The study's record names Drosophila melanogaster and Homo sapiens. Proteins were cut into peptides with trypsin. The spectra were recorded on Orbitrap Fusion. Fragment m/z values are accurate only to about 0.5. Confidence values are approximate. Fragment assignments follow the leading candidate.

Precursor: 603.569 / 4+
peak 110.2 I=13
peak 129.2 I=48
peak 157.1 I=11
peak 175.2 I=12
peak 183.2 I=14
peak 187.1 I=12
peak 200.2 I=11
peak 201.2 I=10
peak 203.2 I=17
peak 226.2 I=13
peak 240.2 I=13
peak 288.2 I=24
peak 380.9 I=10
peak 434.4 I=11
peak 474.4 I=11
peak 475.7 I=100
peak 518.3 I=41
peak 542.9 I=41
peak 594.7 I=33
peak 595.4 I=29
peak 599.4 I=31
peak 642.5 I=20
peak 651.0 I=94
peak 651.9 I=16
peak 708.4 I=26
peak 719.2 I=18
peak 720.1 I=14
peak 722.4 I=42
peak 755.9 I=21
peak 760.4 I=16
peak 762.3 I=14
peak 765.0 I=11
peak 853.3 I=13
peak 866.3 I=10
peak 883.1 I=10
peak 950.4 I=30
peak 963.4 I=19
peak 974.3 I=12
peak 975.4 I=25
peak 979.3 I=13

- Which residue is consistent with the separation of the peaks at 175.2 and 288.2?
  Between the peaks lies a gap of 113.0, matching leucine or isoleucine (L/I), for which the residue mass is 113.1.

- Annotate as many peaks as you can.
  y1 +R = 175.2, y2 +I = 288.2, y4 +TE = 518.3, y6 +NK = 760.4, y6++ = 380.9, y12++ = 651.0, y12+++ = 434.4, y16++ = 883.1, y17++ +C(+57.02) = 963.4, b2++ +KQ = 129.2, b6 = 762.3, b8 +VL = 974.3, y1-H2O = 157.1, b2-NH3 = 240.2, y19+++ or y13++ = 719.2, precursor-H2O++++ = 599.4, imm. H = 110.2

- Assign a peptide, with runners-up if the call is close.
  KQMVC(+57.02)DVLHPGLSSVNKTEIR
Assignment confidence: near certain